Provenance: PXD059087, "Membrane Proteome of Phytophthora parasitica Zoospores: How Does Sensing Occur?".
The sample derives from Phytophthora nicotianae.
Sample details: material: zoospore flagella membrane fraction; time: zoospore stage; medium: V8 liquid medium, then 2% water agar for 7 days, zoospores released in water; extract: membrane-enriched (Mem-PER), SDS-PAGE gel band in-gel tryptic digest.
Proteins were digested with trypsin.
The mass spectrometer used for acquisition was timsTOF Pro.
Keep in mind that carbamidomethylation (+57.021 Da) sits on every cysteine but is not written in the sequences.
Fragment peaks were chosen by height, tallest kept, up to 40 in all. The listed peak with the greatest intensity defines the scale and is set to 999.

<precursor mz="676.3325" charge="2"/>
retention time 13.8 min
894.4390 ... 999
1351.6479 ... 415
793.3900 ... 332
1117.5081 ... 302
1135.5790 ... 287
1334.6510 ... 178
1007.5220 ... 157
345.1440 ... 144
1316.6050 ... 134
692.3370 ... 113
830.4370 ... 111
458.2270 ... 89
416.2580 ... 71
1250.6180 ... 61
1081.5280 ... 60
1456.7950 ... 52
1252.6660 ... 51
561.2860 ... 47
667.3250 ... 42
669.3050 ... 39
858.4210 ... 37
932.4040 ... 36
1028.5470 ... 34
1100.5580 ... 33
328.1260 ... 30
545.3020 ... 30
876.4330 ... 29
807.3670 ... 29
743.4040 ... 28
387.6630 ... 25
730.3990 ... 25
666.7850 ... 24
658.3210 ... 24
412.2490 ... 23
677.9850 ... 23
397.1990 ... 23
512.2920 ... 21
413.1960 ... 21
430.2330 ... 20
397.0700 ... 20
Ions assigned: b3 at 345.1440; y7(2+) at 397.1990; y4 at 416.2580; a4 at 430.2330; b4 at 458.2270; y5 at 545.3020; precursor-18(2+) at 667.3250; y6 at 692.3370; y7 at 793.3900; b7 at 807.3670; y8-64 at 830.4370; y8-18 at 876.4330; y8 at 894.4390; y9 at 1007.5220; y10 at 1135.5790; y11 at 1250.6180
Proposed peptide: TDQITTM(+15.99)EGAIR
Match confidence: 99%
Other possibilities: none in contention
Molecular formula: C54H94N16O22S
Calculated monoisotopic mass: 1350.6449 Da
Backbone bonds with an ion: 8 of 11
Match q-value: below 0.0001
Protein match: Uncharacterized protein (L914_05312, W2JF38)
Organism: Phytophthora nicotianae
Order not fixed by the main ion series: G9-R12